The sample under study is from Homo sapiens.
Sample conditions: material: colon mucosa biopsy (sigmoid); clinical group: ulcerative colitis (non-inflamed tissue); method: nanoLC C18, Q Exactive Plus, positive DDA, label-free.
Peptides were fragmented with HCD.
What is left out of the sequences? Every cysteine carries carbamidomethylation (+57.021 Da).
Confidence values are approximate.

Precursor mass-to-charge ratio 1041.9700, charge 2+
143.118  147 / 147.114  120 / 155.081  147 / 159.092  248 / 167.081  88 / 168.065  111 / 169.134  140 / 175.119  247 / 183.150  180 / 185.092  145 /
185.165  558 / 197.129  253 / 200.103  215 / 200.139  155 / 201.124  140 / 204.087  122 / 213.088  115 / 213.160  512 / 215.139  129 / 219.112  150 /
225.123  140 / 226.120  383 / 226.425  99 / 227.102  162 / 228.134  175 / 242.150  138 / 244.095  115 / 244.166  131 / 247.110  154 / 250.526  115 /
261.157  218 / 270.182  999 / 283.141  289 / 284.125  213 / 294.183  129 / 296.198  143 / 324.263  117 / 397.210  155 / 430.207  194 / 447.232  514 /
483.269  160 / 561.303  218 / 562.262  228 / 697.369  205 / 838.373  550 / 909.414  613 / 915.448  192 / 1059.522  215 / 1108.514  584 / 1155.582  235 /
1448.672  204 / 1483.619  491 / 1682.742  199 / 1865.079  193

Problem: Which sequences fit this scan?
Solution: VLGMAQDEMAQAFEDWNK
P(correct): 0.99
Not ruled out: nothing close

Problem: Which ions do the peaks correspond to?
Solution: 147.114 y1 | 159.092 imm W | 185.165 a2 | 200.103 internal AQ | 213.160 b2 | 219.112 internal AF | 244.095 internal QD | 261.157 y2 | 270.182 b3 | 430.207 y3-NH3 | 447.232 y3 | 562.262 y4 | 838.373 y6 | 909.414 y7 | 1108.514 y9 | 1483.619 y12

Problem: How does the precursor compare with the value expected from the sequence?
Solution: The m/z should be 1041.9666 in theory, so the error is +3.3 ppm.

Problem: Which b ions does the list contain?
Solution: b2 and b3.

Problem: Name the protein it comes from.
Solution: 6-phosphogluconate dehydrogenase, decarboxylating (PGD, P52209), residues 208 to 225.